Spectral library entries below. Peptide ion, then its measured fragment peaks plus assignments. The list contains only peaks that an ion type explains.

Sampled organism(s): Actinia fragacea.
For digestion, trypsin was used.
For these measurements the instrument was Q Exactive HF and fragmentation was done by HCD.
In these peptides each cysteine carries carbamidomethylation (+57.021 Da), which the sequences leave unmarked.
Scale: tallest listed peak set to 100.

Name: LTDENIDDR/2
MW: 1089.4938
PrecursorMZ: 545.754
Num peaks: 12
175.118 50 y1
187.143 46 a2
197.127 11 b2-H2O
215.138 32 b2
290.145 38 y2
330.164 9 b3
405.171 23 y3
632.296 16 y5
743.326 9 y6-H2O
761.337 37 y6
876.367 100 y7
977.415 43 y8
Match confidence: 99%

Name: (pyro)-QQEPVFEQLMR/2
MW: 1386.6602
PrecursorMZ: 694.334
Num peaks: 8
102.055 24 imm(E)
120.080 29 imm(F)
240.097 44 b2
419.244 23 y3
547.297 28 y4
676.338 47 y5
823.406 100 y6
1019.525 62 y8
Match confidence: 99%

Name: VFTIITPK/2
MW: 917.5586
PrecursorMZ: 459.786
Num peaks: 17
120.080 100 imm(F)
129.102 16 y1-H2O
130.086 5 y1-NH3
147.112 14 y1
187.144 6 int TI-CO
197.128 4 int TI-H2O
215.138 8 int TI
219.148 27 a2
244.165 23 y2
247.144 11 b2
328.223 6 int TII
345.211 11 y3
429.268 4 int TIIT
571.378 5 y5
672.424 20 y6
801.482 4 y7-H2O
819.488 4 y7
Match confidence: 99%

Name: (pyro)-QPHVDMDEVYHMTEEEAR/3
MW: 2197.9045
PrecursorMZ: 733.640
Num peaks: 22
102.055 17 imm(E)
110.071 100 imm(H)
136.075 91 imm(Y)
158.092 15 y1-NH3
175.119 29 y1
246.155 26 y2
346.148 27 b3
417.224 15 a4
445.218 19 b4
501.716 19 y8++
560.245 18 b5
583.247 20 y9++
664.277 31 y16+++
667.775 17 b11++
727.972 14 p-NH3+++
865.370 69 y7
877.846 29 y14++
935.348 43 b8
1002.423 35 y8
1034.415 29 b9
1165.484 19 y9
1197.485 24 b10
Match confidence: 99%